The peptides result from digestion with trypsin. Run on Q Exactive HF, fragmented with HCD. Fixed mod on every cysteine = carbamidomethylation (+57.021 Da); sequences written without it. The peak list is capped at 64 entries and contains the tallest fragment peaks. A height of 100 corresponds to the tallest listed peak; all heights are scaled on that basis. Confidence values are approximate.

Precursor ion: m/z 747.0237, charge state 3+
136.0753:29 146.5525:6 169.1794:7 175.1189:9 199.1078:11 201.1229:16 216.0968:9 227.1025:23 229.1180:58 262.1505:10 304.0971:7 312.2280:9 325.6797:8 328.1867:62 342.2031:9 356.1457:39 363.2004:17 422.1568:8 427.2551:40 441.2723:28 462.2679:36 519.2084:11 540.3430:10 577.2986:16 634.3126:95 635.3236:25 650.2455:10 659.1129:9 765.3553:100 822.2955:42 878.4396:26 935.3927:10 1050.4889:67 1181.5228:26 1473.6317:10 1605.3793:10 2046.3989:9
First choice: VEVVIPEEYMGDIMGDVTSR
Probability: 99%
Other candidates: none
Elemental formula: C96H155N23O34S2
Theoretical neutral mass: 2238.0548 Da
Intensity explained: 84%
Bonds covered: 15 of 19
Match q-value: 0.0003
Residues whose order the peaks leave open: V1-E2, P6-E7, E8-Y9, G11-D12
Assigned peaks: 136.0753: immonium Y, 175.1189: y1, 199.1078: internal PE-CO, 201.1229: a2, 227.1025: internal PE, 229.1180: b2, 262.1505: y2, 304.0971: internal MGD, 312.2280: internal VVI, 328.1867: b3, 356.1457: internal PEE, 363.2004: y3, 422.1568: internal EEY, 427.2551: b4, 441.2723: internal EVVI, 462.2679: y4, 519.2084: internal PEEY, 540.3430: b5, 577.2986: y5, 634.3126: y6, 650.2455: internal PEEYM, 765.3553: y7, 878.4396: y8, 1050.4889: y10, 1181.5228: y11, 1473.6317: y13